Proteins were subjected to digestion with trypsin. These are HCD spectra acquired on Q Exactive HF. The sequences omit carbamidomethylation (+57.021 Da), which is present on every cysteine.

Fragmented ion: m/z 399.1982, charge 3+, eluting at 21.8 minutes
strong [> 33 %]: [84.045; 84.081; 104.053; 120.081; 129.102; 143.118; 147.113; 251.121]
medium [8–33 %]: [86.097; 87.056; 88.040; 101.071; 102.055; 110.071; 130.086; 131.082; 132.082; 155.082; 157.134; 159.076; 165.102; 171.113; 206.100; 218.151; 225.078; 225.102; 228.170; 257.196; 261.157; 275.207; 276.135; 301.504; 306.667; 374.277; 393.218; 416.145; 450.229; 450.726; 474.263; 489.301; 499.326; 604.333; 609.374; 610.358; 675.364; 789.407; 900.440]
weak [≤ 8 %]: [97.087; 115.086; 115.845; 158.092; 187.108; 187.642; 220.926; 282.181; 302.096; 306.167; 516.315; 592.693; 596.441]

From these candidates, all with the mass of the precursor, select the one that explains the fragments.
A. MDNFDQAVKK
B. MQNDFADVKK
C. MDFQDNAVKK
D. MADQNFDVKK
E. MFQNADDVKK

Candidate E, MFQNADDVKK.

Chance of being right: 0.99
Interpreted peaks:
mz,ion
84.045,immonium Q-17
84.081,immonium K-17
87.056,immonium N
88.040,immonium D
101.071,immonium Q
104.053,immonium M
120.081,immonium F
129.102,y1-18
130.086,y1-17
147.113,y1
187.642,y3(2+)
251.121,a2
257.196,y2-18
275.207,y2
302.096,int. ADD
374.277,y3
450.229,y8-18(2+)
450.726,y8-17(2+)
489.301,y4
604.333,y5
675.364,y6
789.407,y7
900.440,y8-17